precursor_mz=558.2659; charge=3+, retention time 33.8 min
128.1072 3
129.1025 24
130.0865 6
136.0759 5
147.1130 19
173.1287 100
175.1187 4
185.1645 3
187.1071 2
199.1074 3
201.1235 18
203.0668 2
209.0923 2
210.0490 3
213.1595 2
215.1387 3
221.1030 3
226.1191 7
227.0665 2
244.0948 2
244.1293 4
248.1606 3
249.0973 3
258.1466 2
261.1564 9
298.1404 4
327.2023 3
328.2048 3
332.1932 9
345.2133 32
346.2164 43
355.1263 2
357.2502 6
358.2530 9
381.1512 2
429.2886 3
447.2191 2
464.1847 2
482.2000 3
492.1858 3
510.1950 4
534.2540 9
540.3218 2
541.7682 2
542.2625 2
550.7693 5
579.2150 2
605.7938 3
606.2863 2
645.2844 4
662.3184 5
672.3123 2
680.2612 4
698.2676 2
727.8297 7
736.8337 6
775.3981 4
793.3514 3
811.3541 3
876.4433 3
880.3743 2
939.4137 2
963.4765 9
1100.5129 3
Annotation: y1 (147.1130), y2 (261.1564), y3 (332.1932), y4 (447.2191), y5 (534.2540), y6 (662.3184), y7 (775.3981), y8 (876.4433), y9 (963.4765), y10++ (550.7693), y12++ (672.3123), y13++ (736.8337), b2 (201.1235), y1-H2O (129.1025), y1-NH3 (130.0865), y2-NH3 (244.1293), y6-NH3 (645.2844), y10-H2O++ (541.7682), y10-NH3++ (542.2625), y11-H2O++ (605.7938), y11-NH3++ (606.2863), y13-H2O++ (727.8297), b8-H2O (880.3743), a2 (173.1287), internal SD (203.0668), internal TL (215.1387), internal DQ (244.0948), internal DQH (381.1512), internal EDQH (510.1950)
Top candidate: SLEDQHSTLQSDANK
How sure: 99%
PTMs: none; Monoisotopic mass: 1671.7700 Da; Explained intensity: 60%; Cleavages seen: 12 of 14; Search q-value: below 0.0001; From protein: Rootletin-like coiled-coil domain-containing protein (lfi-1, A0A5E4LWV7); Protein positions: 1396-1410; Order not shown by the fragments: S1-L2, D4-Q5

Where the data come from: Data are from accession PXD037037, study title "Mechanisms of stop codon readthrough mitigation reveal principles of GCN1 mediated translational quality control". Organisms in this study: Caenorhabditis elegans and Homo sapiens. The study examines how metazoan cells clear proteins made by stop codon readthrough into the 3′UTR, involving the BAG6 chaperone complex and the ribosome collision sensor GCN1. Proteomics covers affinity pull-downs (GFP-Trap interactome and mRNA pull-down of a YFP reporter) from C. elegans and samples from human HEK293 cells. Peptides were produced with trypsin as the protease. Acquired on Q Exactive HF with HCD.